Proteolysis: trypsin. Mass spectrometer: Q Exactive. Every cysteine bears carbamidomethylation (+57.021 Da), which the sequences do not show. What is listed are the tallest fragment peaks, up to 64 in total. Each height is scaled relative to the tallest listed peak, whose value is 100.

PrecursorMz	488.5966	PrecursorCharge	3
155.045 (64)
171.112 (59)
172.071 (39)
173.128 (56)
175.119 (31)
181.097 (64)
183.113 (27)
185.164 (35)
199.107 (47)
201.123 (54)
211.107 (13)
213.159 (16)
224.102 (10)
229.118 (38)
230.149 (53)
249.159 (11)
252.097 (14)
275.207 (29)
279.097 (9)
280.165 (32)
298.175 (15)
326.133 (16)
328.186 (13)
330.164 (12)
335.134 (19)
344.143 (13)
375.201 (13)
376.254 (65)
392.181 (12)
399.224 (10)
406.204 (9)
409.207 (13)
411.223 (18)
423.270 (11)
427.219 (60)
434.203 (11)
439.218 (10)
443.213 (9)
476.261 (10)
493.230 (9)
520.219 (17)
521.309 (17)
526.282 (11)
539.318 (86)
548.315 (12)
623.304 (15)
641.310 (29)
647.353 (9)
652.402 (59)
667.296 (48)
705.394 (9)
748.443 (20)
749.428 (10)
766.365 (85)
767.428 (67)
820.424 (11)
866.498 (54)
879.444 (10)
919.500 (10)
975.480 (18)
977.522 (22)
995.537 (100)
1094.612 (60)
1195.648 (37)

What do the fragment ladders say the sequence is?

The precursor at m/z 488.5966 with charge 3+ has a neutral mass of 1462.768 Da.

Stepping through the y ions from the C-terminus, beginning from water plus a proton (19.018):
y2 275.207: +256.189 = a mass that would fit K + K
y3 376.254: +101.047 = T
y4 539.318: +163.064 = Y
y5 652.402: +113.084 = L/I
y6 767.428: +115.026 = D
y7 866.498: +99.070 = V
y8 995.537: +129.039 = E
y9 1094.612: +99.075 = V
y10 1195.648: +101.036 = T
Interval from the last y ion to the full peptide (MH+): 268.13 = an open gap

Reading, N- to C-terminus: {268.13}TVEVDLYT{256.189} (unresolved stretches are given as masses). Leu and Ile weigh the same, so both are written L.

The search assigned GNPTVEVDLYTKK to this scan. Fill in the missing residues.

The gap of 268.13 is GNP, calculated 268.117.
The gap of 256.189 is KK, calculated 256.190.
Its calculated mass is 1462.767 Da, and the precursor gives 1462.768.

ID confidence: 99%
Assignments: 995.537 y8+ | 539.318 y4+ | 767.428 y6+ | 376.254 y3+ | 155.045 b2-NH3+ | 427.219 int PTVE | 1094.612 y9+ | 652.402 y5+ | 866.498 y7+ | 172.071 b2+ | 1195.648 y10+ | 280.165 int PTV-H2O | 275.207 y2+ | 641.310 int PTVEVD | 977.522 y8-H2O+ | 521.309 y4-H2O+ | 326.133 int EVD-H2O | 298.175 int PTV | 252.097 b3-NH3+ | 344.143 int EVD | 328.186 int VEV | 330.164 int TVE | 392.181 int DLY | 526.282 int PTVEV | 399.224 y10+++ | 443.213 int VEVD | 493.230 int DLYT